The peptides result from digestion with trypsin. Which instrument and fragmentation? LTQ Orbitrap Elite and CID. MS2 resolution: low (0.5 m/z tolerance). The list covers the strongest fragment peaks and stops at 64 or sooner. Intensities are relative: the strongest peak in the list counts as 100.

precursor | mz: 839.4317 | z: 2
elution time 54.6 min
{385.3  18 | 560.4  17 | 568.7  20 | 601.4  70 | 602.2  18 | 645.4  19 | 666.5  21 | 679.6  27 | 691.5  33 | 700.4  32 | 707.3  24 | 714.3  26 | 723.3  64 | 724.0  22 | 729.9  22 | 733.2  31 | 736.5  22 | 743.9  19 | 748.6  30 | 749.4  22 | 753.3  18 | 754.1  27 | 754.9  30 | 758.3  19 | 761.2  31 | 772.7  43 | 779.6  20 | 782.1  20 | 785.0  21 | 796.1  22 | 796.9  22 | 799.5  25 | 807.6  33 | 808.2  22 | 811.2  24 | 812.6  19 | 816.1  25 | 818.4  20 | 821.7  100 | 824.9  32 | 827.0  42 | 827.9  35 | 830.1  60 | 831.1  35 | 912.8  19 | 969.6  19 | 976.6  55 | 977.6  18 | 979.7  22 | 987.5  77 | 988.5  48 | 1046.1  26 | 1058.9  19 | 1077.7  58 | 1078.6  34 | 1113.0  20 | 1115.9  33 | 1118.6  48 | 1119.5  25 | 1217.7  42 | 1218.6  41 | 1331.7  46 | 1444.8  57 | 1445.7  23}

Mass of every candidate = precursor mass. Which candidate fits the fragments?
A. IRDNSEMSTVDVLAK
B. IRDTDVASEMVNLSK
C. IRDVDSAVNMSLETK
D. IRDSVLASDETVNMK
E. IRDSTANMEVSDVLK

Answer: B
In terms of matched b and y ions, the counts are 1 for A, 13 for B, 1 for C, 2 for D and 2 for E.

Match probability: 0.90
Annotation: 560.4 [y5] | 691.5 [y6] | 1077.7 [y10] | 385.3 [b3] | 601.4 [b5] | 700.4 [b6] | 987.5 [b9] | 1118.6 [b10] | 1217.7 [b11] | 1331.7 [b12] | 666.5 [b12++] | 1444.8 [b13] | 602.2 [b5 iso1] | 988.5 [b9 iso1] | 1078.6 [y10 iso1] | 1119.5 [b10 iso1] | 1445.7 [b13 iso1]